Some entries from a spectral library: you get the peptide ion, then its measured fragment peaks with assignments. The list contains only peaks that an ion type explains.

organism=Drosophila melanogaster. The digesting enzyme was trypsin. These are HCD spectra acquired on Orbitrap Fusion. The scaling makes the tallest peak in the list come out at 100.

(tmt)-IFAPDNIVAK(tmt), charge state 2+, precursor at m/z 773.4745
213.087=3.5 PD internal
230.170=100.0 whole tag
315.259=42.1 a1
327.130=16.8 PDN internal
343.254=59.7 b1
376.276=32.9 y1
440.214=11.6 PDNI internal
447.313=43.5 y2
462.328=11.1 a2
490.323=67.0 b2
533.365=13.1 a3
539.283=4.0 PDNIV internal
546.382=31.0 y3
561.360=51.5 b3
610.320=2.7 PDNIVA internal
659.466=7.5 y4
764.964=2.8 prec-NH3++
887.484=19.0 b6
888.537=4.1 y6
972.573=4.3 a7
985.589=40.3 y7
1000.568=11.0 b7
1056.626=10.9 y8
1099.636=7.0 b8
1170.674=3.2 b9
1203.695=12.3 y9
Chance of being right: 99%

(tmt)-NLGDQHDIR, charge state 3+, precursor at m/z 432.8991
158.092=6.4 y1-NH3
175.119=32.2 y1
230.170=58.4 whole tag
253.093=10.6 HD internal
270.648=15.2 y4++
271.176=6.7 y2-NH3
288.202=100.0 y2
316.217=9.0 a1
326.163=12.4 y5-NH3++
344.212=55.7 b1
403.229=31.0 y3
429.302=10.9 a2
457.297=21.4 b2
514.318=20.7 b3
540.288=13.4 y4
629.345=61.2 b4
651.320=8.2 y5-NH3
757.403=9.6 b5
Chance of being right: 99%

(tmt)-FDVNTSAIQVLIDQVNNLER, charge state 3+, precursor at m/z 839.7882
175.119=21.8 y1
200.139=9.6 QV-CO internal
228.134=7.8 QV internal
230.170=6.0 whole tag
242.150=15.9 IQ internal
244.092=6.1 DQ internal
304.161=8.4 y2
341.218=6.0 IQV internal
492.265=29.6 b2
531.288=8.8 y4
591.333=26.6 b3
628.304=6.6 y5-NH3
645.331=22.0 y5
705.376=30.1 b4
744.399=17.1 y6
788.413=6.6 b5-H2O
806.424=14.7 b5
855.430=11.9 y7-NH3
872.458=43.4 y7
875.445=27.2 b6-H2O
893.456=29.8 b6
936.498=10.2 a7
946.482=21.4 b7-H2O
964.492=100.0 b7
987.484=48.7 y8
1077.576=28.6 b8
1100.568=40.0 y9
1205.634=13.4 b9
1213.651=32.9 y10
1312.720=13.1 y11
1313.722=14.7 y11 13C
Chance of being right: 99%